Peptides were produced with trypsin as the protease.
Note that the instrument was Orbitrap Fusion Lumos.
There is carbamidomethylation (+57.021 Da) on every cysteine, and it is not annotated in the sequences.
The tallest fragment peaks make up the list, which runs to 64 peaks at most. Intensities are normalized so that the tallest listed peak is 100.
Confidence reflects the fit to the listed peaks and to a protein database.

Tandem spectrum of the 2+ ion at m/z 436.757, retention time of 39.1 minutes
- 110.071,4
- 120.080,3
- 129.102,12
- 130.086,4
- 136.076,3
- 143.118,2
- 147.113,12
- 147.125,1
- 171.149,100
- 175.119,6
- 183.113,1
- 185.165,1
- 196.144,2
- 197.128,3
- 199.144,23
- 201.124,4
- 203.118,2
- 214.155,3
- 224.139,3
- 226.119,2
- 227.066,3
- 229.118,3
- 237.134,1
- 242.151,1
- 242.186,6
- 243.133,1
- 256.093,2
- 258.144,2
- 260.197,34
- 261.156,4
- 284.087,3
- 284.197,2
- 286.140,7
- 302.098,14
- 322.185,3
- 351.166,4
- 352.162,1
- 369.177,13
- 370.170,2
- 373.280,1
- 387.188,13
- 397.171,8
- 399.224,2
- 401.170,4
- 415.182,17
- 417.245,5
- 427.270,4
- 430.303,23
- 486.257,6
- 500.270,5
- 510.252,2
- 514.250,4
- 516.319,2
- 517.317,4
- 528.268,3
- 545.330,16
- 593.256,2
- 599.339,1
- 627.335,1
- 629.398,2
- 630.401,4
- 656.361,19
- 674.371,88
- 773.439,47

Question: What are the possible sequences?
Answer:
#1 VVEDGILK [almost certain, 99%]

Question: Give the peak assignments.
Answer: y1-H2O = 129.102; y1-NH3 = 130.086; y1 = 147.113; a2 = 171.149; b2 = 199.144; int(VE-CO) = 201.124; int(VE) = 229.118; y2-H2O = 242.186; y2 = 260.197; int(EDG-H2O) = 284.087; int(GIL) = 284.197; int(DGI) = 286.140; int(EDG) = 302.098; y3 = 373.280; int(DGIL) = 399.224; int(EDGI) = 415.182; y4 = 430.303; y5 = 545.330; y6-H2O = 656.361; y6 = 674.371; y7 = 773.439

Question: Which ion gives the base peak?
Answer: The signal at m/z 171.149 is annotated a2: the first 2 residues (VV), charge 1+, minus CO.

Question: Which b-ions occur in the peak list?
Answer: b2.